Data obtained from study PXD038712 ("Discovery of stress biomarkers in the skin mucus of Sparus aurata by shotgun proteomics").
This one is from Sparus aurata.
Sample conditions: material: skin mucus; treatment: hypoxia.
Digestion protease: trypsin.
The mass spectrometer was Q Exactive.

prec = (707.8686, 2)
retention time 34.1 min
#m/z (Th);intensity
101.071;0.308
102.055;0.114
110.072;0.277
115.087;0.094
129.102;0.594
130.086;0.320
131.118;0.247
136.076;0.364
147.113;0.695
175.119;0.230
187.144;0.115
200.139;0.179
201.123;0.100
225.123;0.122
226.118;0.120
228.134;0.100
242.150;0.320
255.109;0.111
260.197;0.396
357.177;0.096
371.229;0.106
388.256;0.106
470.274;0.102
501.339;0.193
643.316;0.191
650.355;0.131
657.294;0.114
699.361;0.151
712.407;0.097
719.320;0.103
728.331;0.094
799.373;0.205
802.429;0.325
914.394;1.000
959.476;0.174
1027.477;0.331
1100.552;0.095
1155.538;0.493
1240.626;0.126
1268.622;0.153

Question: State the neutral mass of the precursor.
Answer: Result 1413.723 Da; calc: (m/z − 1.00728) × 2.

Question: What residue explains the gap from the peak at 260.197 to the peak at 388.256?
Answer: Gap of 128.059 observed, consistent with residue mass 128.059 for glutamine (Q).

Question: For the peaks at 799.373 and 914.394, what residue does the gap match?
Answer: The gap amounts to 115.021; the matching residue is aspartate (D) at residue mass 115.027.

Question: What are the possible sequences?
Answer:
1. DREQQAADLQLK | 0.99

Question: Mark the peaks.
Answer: 914.394 -> b8 | 147.113 -> y1 | 129.102 -> y1-H2O | 1155.538 -> b10 | 260.197 -> y2 | 1027.477 -> b9 | 242.150 -> LQ internal | 130.086 -> y1-NH3 | 101.071 -> immonium Q | 799.373 -> b7 | 501.339 -> y4 | 1268.622 -> b11 | 699.361 -> p-NH3++ | 650.355 -> y11++ | 1240.626 -> a11 | 102.055 -> immonium E | 657.294 -> b5 | 255.109 -> b2-NH3 | 388.256 -> y3 | 371.229 -> y3-NH3 | 357.177 -> DLQ internal | 728.331 -> b6

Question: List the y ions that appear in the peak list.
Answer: y1, y2, y3, y4 and y11.